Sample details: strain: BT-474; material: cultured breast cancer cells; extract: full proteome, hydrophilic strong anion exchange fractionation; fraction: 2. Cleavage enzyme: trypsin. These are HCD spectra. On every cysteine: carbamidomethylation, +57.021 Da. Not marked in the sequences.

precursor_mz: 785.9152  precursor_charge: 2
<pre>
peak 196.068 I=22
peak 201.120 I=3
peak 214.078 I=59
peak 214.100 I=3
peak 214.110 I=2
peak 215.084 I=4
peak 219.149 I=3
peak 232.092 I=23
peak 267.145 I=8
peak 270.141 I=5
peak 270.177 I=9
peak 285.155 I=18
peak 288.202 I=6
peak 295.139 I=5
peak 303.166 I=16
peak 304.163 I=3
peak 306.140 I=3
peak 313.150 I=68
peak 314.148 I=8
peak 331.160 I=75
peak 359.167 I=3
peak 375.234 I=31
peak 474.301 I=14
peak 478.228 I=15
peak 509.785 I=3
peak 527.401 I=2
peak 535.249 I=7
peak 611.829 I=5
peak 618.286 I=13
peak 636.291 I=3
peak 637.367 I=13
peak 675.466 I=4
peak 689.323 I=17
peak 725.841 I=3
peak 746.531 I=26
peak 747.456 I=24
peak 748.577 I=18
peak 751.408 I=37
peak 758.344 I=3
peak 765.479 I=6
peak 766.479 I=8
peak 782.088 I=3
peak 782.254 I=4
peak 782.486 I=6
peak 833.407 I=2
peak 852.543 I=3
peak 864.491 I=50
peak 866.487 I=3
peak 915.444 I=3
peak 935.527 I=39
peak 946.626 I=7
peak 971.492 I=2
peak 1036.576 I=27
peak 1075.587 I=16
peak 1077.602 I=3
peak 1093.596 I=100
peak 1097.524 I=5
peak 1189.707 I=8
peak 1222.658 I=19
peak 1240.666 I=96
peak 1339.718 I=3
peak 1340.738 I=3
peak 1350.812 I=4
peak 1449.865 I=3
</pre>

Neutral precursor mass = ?
The calculation (m/z − 1.00728) × 2 returns 1569.816 Da.

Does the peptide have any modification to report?
Yes, the peptide carries carbamylation on the N-terminus.

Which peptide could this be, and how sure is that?
1. [Carbamyl]-STVFGTALNYVSLR | 99%

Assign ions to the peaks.
232.092 b2+
288.202 y2+
303.166 a3+
304.163 VFG internal
313.150 b3-H2O+
331.160 b3+
375.234 y3+
474.301 y4+
478.228 b4+
509.785 y9-H2O++
535.249 b5+
611.829 y11-H2O++
618.286 b6-H2O+
636.291 b6+
637.367 y5+
689.323 b7-H2O+
751.408 y6+
864.491 y7+
935.527 y8+
1036.576 y9+
1075.587 y10-H2O+
1093.596 y10+
1097.524 b10+
1222.658 y11-H2O+
1240.666 y11+

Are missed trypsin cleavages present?
Count: 0.